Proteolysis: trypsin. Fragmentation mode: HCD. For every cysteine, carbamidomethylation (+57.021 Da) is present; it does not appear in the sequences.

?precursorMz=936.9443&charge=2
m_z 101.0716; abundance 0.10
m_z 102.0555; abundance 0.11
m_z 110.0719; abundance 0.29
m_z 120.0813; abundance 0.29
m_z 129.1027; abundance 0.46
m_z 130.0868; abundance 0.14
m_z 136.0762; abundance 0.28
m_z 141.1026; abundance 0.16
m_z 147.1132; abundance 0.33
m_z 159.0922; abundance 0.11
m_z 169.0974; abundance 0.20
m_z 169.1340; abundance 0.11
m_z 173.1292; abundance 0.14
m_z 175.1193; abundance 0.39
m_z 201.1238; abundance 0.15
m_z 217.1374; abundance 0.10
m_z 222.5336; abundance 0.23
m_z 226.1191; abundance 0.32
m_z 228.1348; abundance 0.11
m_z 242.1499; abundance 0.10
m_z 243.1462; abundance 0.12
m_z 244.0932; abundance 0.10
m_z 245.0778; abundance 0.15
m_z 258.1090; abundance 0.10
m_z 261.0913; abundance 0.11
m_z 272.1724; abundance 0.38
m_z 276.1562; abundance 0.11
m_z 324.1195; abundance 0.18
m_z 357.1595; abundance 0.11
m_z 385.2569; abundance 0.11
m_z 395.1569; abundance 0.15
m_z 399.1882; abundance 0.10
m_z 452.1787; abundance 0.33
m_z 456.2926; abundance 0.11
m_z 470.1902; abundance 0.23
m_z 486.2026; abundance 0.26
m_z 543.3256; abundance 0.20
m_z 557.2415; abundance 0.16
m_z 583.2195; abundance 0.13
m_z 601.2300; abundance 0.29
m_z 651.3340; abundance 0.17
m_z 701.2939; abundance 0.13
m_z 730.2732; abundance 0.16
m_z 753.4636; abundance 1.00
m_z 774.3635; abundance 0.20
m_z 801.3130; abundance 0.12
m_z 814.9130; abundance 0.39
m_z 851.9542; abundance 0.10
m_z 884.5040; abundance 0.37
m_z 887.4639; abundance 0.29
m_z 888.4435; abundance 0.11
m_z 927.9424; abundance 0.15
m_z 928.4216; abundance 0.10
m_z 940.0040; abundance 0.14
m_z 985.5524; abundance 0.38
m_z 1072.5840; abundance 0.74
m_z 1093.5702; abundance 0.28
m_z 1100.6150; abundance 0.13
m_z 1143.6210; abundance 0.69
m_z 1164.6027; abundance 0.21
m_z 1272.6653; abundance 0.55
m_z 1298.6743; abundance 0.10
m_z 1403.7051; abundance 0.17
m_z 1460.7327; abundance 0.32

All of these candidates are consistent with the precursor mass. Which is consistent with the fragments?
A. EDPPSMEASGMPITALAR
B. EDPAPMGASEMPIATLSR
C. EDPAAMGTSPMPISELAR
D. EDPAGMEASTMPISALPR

Option D, EDPAGMEASTMPISALPR. Matching the b and y ions to the spectrum gives 3 for A, 4 for B, 4 for C and 19 for D.

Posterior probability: 0.99
Labelled peaks: 175.12 (y1); 272.17 (y2); 385.26 (y3); 456.29 (y4); 543.33 (y5); 753.46 (y7); 884.50 (y8); 985.55 (y9); 1072.58 (y10); 1143.62 (y11); 1272.67 (y12); 1403.71 (y13); 1460.73 (y14); 814.91 (y16^2); 245.08 (b2); 470.19 (b5); 601.23 (b6); 730.27 (b7); 801.31 (b8); 324.12 (b3-H2O); 395.16 (b4-H2O); 452.18 (b5-H2O); 583.22 (b6-H2O); 102.06 (a1); 927.94 (prec-H2O^2); 141.10 (internal PA-CO); 169.10 (internal PA); 173.13 (internal IS-CO); 201.12 (internal IS); 226.12 (internal PAG); 261.09 (internal ME); 357.16 (internal PAGM); 486.20 (internal PAGME); 557.24 (internal PAGMEA)